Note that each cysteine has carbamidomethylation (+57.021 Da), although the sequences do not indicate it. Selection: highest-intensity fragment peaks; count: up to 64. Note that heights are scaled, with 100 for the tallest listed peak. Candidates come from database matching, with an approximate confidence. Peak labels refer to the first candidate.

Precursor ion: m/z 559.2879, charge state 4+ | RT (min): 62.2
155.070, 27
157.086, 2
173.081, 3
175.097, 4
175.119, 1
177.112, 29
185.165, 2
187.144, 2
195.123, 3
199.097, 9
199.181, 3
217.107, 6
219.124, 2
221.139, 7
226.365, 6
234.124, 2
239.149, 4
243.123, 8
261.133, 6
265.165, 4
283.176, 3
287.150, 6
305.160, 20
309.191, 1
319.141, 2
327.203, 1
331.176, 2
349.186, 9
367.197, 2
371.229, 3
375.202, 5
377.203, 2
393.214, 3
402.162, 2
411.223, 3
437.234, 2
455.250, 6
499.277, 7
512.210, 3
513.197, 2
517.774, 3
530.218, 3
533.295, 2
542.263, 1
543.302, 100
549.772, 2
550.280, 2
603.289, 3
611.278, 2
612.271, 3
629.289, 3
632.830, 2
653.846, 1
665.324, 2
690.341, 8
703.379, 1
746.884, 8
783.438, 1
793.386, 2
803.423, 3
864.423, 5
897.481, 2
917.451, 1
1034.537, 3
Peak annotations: 377.203 -> y3; 533.295 -> y5; 783.438 -> y7; 897.481 -> y8; 1034.537 -> y9; 517.774 -> y9++; 632.830 -> y11++; 690.341 -> y12++; 746.884 -> y13++; 803.423 -> y14++; 402.162 -> b4; 530.218 -> b5; 629.289 -> b6; 512.210 -> b5-H2O; 513.197 -> b5-NH3; 611.278 -> b6-H2O
Matches:
1. QDTGQVLLDMVHNHLGVTEK 90%
Mods: none
Theoretical neutral mass: 2233.1161 Da
Precursor mass error: +2.9 ppm
Share of listed intensity explained: 13%
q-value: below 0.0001
Precursor neutral mass: 2233.122 Da

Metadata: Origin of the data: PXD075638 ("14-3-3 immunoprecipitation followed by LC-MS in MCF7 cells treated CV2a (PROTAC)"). The sample is from Homo sapiens. Recorded for this sample: strain: MCF7; material: cells; extract: pan-14-3-3 immunoprecipitation. For digestion, trypsin was used. Setup: Orbitrap Exploris 480, HCD.